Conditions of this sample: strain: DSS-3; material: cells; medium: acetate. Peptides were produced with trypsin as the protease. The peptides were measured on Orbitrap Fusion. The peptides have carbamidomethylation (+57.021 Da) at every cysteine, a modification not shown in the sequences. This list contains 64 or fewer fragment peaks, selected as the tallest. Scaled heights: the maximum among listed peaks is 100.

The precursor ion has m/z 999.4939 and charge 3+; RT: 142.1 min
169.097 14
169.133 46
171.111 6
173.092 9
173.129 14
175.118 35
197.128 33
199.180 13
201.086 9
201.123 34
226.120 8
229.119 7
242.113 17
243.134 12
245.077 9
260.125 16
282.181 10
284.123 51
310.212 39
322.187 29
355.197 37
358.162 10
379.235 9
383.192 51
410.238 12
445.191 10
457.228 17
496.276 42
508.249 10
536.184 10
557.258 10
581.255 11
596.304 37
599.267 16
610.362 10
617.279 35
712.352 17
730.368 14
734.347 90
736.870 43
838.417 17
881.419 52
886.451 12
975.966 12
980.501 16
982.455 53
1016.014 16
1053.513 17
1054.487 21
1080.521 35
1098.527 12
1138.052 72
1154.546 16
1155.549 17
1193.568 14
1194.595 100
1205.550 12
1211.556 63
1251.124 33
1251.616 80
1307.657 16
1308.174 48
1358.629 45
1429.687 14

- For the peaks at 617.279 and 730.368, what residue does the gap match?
  The separation is 113.089, consistent with leucine or isoleucine (L/I) at residue mass 113.084.

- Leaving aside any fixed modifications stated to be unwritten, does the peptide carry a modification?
  No, none to report.

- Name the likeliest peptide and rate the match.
  TASIEDIPALQADLEAFGTATFPEGEFR (prob. 0.90)

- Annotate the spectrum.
  175.118 = y1, 322.187 = y2, 226.120 = y3^2, 508.249 = y4, 734.347 = y6, 881.419 = y7, 982.455 = y8, 1053.513 = y9, 1154.546 = y10, 1211.556 = y11, 1358.629 = y12, 1429.687 = y13, 173.092 = b2, 260.125 = b3, 617.279 = b6, 730.368 = b7, 1193.568 = y11-H2O, 242.113 = b3-H2O, 355.197 = b4-H2O, 599.267 = b6-H2O, 712.352 = b7-H2O, 1307.657 = b13-H2O, 282.181 = internal IPA, 284.123 = internal PEG, 358.162 = internal IED, 410.238 = internal PALQ, 445.191 = internal SIED, 596.304 = internal PALQAD, 1155.549 = y10 iso1